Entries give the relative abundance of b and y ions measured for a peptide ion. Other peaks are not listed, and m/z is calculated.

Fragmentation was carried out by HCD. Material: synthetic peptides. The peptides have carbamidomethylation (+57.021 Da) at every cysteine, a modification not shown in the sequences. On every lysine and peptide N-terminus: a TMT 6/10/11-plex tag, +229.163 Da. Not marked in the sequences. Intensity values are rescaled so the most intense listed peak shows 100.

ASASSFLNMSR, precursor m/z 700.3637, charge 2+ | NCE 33
262.151	18	y2+
301.207	100	b1+
388.239	47	b2+
393.191	26	y3+
459.276	35	b3+
507.234	13	y4+
546.308	24	b4+
620.318	10	y5+
633.341	54	b5+
767.387	10	y6+
780.409	80	b6+
854.419	11	y7+
893.493	36	b7+
941.451	17	y8+
1007.536	36	b8+
1012.488	16	y9+
1099.520	42	y10+
1138.576	8	b9+
1225.608	17	b10+

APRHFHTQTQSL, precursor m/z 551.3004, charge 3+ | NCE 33
110.071	6	imm(H)
132.102	42	y1+
219.134	65	y2+
488.277	51	b6++
538.801	24	b7++
602.831	97	b8++
653.354	79	b9++
717.384	100	b10++
760.900	12	b11++

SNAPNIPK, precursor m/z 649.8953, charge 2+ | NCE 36
317.202	12	b1+
376.276	5	y1+
431.245	24	b2+
473.328	100	y2+
502.282	41	b3+
586.413	7	y3+
599.335	1	b4+
700.456	3	y4+
713.378	29	b5+
797.508	42	y5+
826.462	37	b6+
868.545	8	y6+
982.588	5	y7+

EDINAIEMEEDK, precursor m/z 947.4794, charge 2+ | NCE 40
359.213	14	b1+
376.276	61	y1+
474.240	100	b2+
491.303	10	y2+
587.324	16	b3+
620.345	10	y3+
701.367	45	b4+
749.388	8	y4+
772.404	48	b5+
880.428	11	y5+
885.488	19	b6+
1009.471	14	y6+
1014.531	21	b7+
1122.555	9	y7+
1193.592	7	y8+
1274.614	6	b9+
1420.719	5	y10+

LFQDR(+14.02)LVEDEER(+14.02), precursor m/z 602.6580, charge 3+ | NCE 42
189.135	100	y1+
318.177	76	y2+
343.254	37	b1+
447.220	50	y3+
452.266	8	b5++
490.323	27	b2+
508.808	5	b6++
537.283	25	y8++
558.342	8	b7++
562.247	19	y4+
618.381	18	b3+
622.864	10	b8++
680.377	47	b9++
691.289	30	y5+
733.408	33	b4+
744.898	11	b10++
790.358	32	y6+
809.420	6	b11++
903.442	21	y7+

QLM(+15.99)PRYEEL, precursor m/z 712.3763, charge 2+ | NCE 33
132.102	11	y1+
261.145	5	y2+
358.229	100	b1+
390.187	4	y3+
436.255	26	b5++
471.313	58	b2+
517.786	5	b6++
553.250	3	y4+
582.308	34	b7++
618.348	77	b3+
646.829	48	b8++
806.404	46	y6+
953.440	6	y7+
1066.524	16	y8+